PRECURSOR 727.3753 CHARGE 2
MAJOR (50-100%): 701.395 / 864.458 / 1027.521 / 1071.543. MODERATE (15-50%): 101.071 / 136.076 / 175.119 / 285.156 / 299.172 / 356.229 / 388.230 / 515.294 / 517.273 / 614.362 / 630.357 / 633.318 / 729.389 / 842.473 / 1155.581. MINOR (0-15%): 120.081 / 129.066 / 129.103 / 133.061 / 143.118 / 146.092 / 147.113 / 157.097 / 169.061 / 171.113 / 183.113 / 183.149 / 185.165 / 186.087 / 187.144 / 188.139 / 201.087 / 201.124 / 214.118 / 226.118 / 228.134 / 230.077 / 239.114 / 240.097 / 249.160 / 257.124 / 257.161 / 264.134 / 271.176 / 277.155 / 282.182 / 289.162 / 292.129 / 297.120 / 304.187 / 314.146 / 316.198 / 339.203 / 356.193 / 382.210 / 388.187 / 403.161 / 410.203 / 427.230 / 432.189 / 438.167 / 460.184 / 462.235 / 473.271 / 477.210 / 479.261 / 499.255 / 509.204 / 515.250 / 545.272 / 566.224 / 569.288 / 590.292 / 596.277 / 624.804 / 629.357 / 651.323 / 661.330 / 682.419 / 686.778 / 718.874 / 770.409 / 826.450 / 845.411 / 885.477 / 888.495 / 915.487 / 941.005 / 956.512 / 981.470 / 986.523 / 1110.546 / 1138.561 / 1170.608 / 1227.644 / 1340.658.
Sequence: LGQQYYALEVNR, near certain
Calculated monoisotopic mass: 1452.7361 Da
Matched intensity: 56%
Bonds covered: 11 of 11
From protein: histidine kinase (sll0043, Q55443)
Residues: 1192-1203
Species: Synechocystis sp.
Measured neutral mass: 1452.736 Da
Labelled peaks:
imm. Q	101.071
imm. Y	136.076
a2	143.118
b2	171.113
y1	175.119
GQ internal	186.087
VN internal	214.118
QQ internal	257.124
QY-CO internal	264.134
a3	271.176
y2	289.162
QY internal	292.129
b3	299.172
GQQ internal	314.146
y3	388.230
b4-NH3	410.203
b4	427.230
GQQY internal	477.210
y4	517.273
y9-H2O++	569.288
b5	590.292
y5	630.357
y10-H2O++	633.318
y6	701.395
y7	864.458
y8	1027.521
y9-NH3	1138.561
y9	1155.581
y11	1340.658

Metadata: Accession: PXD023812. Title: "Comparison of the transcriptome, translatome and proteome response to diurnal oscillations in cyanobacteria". Sample organism: Synechocystis sp. PCC 6803 substr. GT-I. Bead-beating lysis in 8 M urea/TEAB, DTT/CAA reduction-alkylation, Lys-C then trypsin digestion, C18 Sep-Pak cleanup; nanoLC on 50 cm C18 column, 90 min gradient, Q Exactive HF data-dependent Top 8 acquisition. Recorded for this sample: strain: PCC 6803 substrain GT-I; material: cells; medium: BG-11; setting: turbidostat photobioreactor, artificial day-night light regime, 7% CO2. The protein sample was treated with trypsin for digestion. Fragmentation: HCD; instrument: Q Exactive HF.